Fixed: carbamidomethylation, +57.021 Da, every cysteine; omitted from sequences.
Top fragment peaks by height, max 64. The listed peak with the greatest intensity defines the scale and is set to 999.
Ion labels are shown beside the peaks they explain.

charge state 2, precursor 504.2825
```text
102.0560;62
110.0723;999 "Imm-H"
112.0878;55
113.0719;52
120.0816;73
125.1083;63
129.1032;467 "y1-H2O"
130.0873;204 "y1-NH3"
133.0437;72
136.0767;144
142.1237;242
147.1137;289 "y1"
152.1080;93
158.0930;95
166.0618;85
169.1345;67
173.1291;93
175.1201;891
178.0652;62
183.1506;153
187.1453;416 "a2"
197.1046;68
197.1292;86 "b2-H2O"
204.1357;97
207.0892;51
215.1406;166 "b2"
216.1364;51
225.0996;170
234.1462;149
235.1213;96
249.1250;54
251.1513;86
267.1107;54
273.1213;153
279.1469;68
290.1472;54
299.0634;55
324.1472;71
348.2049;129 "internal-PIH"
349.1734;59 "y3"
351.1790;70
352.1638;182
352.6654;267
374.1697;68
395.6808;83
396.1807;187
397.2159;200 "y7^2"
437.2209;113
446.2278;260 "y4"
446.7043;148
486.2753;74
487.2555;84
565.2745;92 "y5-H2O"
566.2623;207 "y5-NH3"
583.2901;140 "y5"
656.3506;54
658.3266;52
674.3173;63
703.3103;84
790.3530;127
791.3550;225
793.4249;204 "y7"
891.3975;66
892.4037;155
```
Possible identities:
- LTPIHPSDK	0.98
Modifications: none | Formula: C45H74N12O14 | Error: +5.7 ppm | Explained intensity: 41% | Species: Candida albicans | Neutral mass: 1006.550 Da

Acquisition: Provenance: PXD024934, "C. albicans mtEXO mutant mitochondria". Sample source (organism): Candida albicans. The sample: material: isolated mitochondria; extract: FASP trypsin digest. The protease used was trypsin. MS2 spectra: HCD, acquired on LTQ Orbitrap Elite.